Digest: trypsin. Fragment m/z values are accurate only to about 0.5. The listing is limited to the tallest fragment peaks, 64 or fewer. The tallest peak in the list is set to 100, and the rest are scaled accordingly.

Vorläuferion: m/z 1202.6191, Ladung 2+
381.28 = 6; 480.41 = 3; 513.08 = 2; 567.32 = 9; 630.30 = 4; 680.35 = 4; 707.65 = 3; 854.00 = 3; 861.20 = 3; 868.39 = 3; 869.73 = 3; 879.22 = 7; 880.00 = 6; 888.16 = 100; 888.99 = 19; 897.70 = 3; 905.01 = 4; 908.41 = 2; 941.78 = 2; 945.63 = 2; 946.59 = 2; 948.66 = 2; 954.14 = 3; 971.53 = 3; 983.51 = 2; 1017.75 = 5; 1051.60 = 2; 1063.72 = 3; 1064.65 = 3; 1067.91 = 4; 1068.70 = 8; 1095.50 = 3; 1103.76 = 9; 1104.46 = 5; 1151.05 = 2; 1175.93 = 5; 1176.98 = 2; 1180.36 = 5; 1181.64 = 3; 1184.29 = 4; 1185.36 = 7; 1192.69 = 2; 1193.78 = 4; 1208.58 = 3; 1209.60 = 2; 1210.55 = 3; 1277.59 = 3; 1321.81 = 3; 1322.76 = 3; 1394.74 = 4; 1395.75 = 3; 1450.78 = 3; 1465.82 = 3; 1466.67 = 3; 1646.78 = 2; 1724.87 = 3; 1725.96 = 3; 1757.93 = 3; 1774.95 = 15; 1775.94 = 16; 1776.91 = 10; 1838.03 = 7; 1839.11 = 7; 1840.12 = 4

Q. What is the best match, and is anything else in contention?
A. VVATGSDPLNEEERNLLSVAYK
Probability correct: 99%
Other contenders: none close

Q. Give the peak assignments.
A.
888.16	y15^2+
1775.94	y15 M+1
1774.95	y15
567.32	y5
1103.76	y20^2+
1838.03	b17
1839.11	b17 M+1
381.28	y3
1193.78	precursor-18^2+
630.30	b7
680.35	y6
1063.72	y9
480.41	y4
1757.93	y15-17
1321.81	y11
1450.78	y12
1724.87	b16
1725.96	b16 M+1
1322.76	y11 M+1
1192.69	y10
945.63	y16^2+